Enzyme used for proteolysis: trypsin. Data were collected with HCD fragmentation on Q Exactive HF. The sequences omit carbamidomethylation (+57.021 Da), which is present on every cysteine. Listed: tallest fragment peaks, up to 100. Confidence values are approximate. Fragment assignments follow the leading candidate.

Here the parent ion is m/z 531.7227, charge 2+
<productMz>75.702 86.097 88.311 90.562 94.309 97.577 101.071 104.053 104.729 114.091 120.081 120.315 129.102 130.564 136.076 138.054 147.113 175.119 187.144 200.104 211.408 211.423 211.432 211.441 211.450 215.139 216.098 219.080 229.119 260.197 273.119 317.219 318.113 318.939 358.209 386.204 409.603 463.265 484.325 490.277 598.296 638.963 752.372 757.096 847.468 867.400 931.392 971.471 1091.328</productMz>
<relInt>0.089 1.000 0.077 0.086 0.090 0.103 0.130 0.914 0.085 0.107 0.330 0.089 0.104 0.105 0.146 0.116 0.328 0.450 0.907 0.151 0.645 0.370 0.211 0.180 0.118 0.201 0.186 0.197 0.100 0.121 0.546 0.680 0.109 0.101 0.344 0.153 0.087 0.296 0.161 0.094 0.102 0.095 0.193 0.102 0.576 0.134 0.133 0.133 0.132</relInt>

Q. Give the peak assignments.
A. 104.053 [immonium M]; 120.081 [immonium F]; 175.119 [y1+]; 219.080 [a2+]; 318.113 [b3+]; 598.296 [y4+]; 752.372 [y6-CH4SO+]; 867.400 [y7-CH4SO+]; 931.392 [y7+]

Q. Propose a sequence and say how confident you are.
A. MDAM[Oxidation]EFFR
P(correct): 0.98
Close rivals: n/a

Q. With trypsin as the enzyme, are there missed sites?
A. It has none.

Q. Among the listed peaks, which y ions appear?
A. y1, y4 and y7.

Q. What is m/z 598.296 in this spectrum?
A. m/z 598.296 is y4+: the last 4 residues (EFFR), charge 1+.